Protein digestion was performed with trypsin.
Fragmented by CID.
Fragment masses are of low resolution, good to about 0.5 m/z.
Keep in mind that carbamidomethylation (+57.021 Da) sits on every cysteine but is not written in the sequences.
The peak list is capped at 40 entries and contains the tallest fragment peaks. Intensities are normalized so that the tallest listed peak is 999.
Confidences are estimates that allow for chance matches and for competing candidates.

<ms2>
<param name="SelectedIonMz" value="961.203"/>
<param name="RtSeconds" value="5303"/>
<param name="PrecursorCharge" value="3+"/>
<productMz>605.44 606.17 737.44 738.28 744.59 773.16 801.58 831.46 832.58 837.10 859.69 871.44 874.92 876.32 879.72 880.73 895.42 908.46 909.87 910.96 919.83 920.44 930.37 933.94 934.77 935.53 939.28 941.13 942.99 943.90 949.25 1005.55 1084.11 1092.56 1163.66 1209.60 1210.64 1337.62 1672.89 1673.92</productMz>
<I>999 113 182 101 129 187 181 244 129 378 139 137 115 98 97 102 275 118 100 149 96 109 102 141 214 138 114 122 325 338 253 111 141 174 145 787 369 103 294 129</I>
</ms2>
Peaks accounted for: {"605.44": "y11++", "737.44": "b17++", "773.16": "b18++", "801.58": "b19++", "831.46": "y7", "832.58": "y7 iso1", "837.10": "b20++", "895.42": "y19++", "908.46": "b10", "933.94": "b22++", "942.99": "y20-H2O++", "1092.56": "b12", "1163.66": "b13", "1209.60": "y11", "1210.64": "y11 iso1", "1337.62": "y13", "1672.89": "b20", "1673.92": "b20 iso1"}
Best candidate: SGVPNALVVAALAPAAAAGAPPALSPEPVFR (strong, 90%)
Mods: none
Share of listed intensity explained: 63%
Bonds covered: 9 of 30
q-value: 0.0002
Precursor neutral mass: 2880.587 Da